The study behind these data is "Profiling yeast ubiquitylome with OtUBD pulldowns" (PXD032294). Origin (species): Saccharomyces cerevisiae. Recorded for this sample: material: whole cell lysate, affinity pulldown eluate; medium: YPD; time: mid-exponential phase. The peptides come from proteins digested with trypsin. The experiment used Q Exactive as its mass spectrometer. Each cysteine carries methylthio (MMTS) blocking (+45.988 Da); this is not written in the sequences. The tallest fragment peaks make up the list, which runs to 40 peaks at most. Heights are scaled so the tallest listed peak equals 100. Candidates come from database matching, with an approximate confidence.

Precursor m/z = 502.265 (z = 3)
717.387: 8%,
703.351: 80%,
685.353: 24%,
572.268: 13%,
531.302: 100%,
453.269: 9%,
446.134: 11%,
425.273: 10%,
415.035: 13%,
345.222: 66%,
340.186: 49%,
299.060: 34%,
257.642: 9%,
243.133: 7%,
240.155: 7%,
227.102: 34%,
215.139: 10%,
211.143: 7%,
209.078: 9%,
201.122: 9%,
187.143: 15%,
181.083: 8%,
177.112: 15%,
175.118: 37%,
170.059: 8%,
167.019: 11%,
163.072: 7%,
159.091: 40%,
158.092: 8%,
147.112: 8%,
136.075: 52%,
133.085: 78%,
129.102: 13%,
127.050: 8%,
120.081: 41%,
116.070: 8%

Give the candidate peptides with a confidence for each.
IPEIYSVGDWGIR
Confidence: 99%

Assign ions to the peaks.
531.302 y4 | 703.351 y6 | 345.222 y3 | 136.075 immonium Y | 340.186 b3 | 159.091 immonium W | 175.118 y1 | 227.102 internal-PE | 685.353 b6-H2O | 425.273 a4 | 215.139 internal-EI-CO | 257.642 y4-NH3^2 | 453.269 b4 | 158.092 y1-NH3 | 243.133 internal-EI | 211.143 b2

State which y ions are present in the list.
y1, y3, y4 and y6.